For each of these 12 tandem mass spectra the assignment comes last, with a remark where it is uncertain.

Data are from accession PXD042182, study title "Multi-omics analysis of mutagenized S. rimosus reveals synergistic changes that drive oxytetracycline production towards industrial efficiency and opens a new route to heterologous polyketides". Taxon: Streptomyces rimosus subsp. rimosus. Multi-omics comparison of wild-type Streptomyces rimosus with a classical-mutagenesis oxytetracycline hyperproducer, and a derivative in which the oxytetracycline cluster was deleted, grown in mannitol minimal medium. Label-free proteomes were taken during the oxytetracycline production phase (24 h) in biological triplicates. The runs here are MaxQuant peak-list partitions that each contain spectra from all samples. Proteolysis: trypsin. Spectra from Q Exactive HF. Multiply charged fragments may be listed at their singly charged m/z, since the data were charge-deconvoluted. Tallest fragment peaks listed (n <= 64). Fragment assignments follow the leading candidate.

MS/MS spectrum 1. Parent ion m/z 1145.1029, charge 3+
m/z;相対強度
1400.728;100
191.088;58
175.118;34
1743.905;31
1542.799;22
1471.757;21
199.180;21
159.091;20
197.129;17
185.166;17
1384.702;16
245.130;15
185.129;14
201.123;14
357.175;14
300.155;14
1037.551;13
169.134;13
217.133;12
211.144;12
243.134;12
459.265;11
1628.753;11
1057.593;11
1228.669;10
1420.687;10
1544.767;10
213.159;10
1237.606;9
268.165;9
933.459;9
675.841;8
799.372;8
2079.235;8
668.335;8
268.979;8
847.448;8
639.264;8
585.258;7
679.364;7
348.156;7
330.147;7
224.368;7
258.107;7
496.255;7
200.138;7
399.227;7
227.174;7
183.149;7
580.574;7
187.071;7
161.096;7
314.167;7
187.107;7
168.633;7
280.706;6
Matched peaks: nothing assigned
First choice: unidentified
Observed mass: 3432.287 Da

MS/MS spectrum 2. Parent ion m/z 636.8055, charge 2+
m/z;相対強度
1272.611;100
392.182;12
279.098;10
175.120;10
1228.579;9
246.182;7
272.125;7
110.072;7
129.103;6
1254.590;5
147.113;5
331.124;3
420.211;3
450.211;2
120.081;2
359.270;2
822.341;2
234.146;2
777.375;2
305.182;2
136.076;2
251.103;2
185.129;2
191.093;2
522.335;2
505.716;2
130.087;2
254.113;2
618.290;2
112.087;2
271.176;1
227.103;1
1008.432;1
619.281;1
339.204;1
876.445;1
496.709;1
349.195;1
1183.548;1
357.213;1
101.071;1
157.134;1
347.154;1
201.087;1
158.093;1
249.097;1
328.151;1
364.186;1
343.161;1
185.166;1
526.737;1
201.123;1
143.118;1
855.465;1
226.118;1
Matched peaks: nothing assigned
First choice: unassigned
Observed mass: 1271.596 Da

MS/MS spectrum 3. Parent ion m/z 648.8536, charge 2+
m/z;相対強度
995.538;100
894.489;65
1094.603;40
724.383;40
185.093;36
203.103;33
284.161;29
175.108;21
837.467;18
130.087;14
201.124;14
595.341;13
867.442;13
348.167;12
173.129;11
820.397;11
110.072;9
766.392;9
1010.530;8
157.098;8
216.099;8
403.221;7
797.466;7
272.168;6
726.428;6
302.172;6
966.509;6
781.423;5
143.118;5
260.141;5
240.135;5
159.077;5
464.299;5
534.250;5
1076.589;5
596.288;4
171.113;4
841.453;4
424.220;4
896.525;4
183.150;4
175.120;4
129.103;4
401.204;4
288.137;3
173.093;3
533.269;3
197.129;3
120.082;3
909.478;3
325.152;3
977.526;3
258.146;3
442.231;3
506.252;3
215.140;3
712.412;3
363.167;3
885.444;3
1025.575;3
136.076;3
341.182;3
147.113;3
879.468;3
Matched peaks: nothing assigned
First choice: no peptide assigned
Observed mass: 1295.693 Da

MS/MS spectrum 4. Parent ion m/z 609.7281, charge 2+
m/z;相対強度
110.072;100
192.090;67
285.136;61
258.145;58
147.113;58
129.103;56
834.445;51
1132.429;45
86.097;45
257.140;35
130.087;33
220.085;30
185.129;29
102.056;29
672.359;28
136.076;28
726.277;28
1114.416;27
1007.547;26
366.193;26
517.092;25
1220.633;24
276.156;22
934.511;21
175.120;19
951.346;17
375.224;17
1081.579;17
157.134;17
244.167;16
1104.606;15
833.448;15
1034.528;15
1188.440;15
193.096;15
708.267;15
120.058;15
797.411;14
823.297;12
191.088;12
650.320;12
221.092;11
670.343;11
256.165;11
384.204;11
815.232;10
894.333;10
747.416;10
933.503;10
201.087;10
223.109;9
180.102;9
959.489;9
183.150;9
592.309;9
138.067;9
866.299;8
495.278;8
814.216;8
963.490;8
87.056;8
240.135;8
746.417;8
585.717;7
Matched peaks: nothing assigned
First choice: no peptide assigned
Observed mass: 1217.442 Da

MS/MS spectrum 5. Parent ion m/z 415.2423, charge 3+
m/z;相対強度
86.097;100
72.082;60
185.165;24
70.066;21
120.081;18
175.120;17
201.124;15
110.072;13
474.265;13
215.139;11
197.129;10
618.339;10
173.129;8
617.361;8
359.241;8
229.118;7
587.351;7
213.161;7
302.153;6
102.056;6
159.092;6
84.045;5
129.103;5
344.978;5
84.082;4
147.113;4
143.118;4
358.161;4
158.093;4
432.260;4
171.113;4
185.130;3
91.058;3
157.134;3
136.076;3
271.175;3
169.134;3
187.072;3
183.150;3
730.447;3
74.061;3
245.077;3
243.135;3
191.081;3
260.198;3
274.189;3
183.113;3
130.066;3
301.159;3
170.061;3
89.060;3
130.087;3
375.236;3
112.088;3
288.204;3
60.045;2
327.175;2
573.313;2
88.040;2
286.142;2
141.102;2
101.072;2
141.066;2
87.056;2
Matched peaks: nothing assigned
First choice: none found
Observed mass: 1242.705 Da

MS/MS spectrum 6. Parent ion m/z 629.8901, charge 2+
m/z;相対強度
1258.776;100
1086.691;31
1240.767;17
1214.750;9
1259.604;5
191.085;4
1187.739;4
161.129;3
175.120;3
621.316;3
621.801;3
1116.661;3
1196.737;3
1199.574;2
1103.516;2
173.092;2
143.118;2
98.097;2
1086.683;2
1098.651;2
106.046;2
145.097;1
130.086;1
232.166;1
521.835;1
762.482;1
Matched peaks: nothing assigned
First choice: no reliable match
Observed mass: 1257.766 Da

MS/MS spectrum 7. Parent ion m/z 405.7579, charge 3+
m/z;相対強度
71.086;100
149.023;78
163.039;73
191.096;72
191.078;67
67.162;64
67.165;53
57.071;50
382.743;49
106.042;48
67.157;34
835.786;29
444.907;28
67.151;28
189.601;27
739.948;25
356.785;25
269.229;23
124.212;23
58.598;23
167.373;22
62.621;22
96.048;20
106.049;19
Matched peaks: nothing assigned
First choice: no reliable match
Observed mass: 1214.252 Da

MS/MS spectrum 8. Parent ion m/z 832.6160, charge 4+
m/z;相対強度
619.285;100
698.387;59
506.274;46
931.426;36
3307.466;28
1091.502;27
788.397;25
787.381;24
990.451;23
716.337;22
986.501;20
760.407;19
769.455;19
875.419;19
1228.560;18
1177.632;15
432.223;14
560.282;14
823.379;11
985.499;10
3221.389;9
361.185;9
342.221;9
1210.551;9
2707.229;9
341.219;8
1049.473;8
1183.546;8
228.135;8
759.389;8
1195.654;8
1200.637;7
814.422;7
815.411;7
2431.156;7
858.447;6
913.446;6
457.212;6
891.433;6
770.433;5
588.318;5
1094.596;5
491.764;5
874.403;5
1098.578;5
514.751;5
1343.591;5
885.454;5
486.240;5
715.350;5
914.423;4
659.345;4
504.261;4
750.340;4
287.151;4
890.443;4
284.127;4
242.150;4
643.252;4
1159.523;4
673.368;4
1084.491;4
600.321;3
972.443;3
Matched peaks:
y3 +EQR: 432.223
y4 +Q: 560.282
y5 +V: 659.345
y24-NH3^2+: 1343.591
First choice: GGSNHDGGSSGSYFLSFPSSTSPYEYVQEQR (uncertain)
Observed mass: 3326.435 Da

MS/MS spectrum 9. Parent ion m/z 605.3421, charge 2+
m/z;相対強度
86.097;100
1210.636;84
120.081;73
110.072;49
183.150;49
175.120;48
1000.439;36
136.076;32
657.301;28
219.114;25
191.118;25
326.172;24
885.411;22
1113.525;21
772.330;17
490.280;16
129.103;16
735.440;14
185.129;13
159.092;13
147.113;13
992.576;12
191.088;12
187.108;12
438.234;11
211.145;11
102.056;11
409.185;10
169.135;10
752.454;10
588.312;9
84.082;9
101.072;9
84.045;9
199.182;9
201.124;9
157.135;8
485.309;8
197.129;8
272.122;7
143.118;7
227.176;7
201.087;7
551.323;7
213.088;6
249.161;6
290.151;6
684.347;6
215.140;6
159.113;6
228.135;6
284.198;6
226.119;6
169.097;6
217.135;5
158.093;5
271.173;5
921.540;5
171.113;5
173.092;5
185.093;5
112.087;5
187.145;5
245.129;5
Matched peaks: nothing assigned
First choice: unknown
Observed mass: 1208.670 Da

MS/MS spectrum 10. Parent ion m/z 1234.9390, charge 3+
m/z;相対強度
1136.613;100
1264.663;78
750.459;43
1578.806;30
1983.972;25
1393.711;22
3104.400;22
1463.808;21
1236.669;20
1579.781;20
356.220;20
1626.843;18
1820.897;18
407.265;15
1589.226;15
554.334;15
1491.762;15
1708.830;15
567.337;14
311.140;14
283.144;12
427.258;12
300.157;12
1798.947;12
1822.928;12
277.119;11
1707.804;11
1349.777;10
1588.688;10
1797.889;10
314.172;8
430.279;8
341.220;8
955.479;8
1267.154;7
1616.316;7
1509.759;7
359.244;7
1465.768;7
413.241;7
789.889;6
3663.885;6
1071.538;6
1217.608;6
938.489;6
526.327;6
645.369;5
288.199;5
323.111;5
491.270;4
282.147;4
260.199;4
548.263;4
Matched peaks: nothing assigned
First choice: not identified
Observed mass: 3701.795 Da

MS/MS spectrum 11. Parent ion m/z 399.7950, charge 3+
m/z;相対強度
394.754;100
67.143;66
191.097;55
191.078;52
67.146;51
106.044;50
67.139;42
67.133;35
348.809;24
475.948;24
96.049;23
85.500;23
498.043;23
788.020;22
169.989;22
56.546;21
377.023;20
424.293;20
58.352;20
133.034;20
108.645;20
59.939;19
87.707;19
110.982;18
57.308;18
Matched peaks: nothing assigned
First choice: unidentified
Observed mass: 1196.363 Da

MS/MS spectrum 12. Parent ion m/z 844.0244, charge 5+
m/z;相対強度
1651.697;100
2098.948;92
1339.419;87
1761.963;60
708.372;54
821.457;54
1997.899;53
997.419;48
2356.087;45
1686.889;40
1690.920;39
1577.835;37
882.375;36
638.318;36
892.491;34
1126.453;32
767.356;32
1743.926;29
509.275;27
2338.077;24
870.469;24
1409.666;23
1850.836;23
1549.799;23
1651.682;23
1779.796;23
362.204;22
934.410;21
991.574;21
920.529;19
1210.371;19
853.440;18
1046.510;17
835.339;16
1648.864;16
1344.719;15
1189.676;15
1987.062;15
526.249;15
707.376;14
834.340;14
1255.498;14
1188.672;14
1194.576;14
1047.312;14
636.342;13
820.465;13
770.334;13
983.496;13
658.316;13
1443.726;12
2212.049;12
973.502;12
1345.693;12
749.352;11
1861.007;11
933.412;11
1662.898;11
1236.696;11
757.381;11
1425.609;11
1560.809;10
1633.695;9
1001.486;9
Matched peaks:
y3 +NTK: 362.204
y4 +F: 509.275
y5 +E: 638.318
y6 +E: 767.356
y7 +D: 882.375
y8 +D: 997.419
y9 +E: 1126.453
y10 +E: 1255.498
y12 +GL: 1425.609
y14 +PE: 1651.697
y15 +K: 1779.796
y16 +A: 1850.836
y17 +F: 1997.899
y18 +T: 2098.948
y19 +L: 2212.049
y21 +GS: 2356.087
b7: 757.381
b8 +L: 870.469
b11 +PLR: 1236.696
b14 +PED: 1577.835
b15 +I: 1690.920
b16 +A: 1761.963
b17 +V: 1861.007
y6-H2O: 749.352
y14-H2O: 1633.695
y21-H2O: 2338.077
b8-NH3: 853.440
b14-NH3: 1560.809
b16-H2O: 1743.926
b19-H2O: 1987.062
int. PEDIA: 526.249
int. PLRPED: 708.372
First choice: LVNQSTNLPLRPEDIAVGSLTFAKPEGLEEDDEEFNTK (secure)
Error: -0.1 ppm
Explained intensity: 60%
Bonds covered: 22 of 37
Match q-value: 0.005
Taxon: Streptomyces rimosus
Observed mass: 4215.086 Da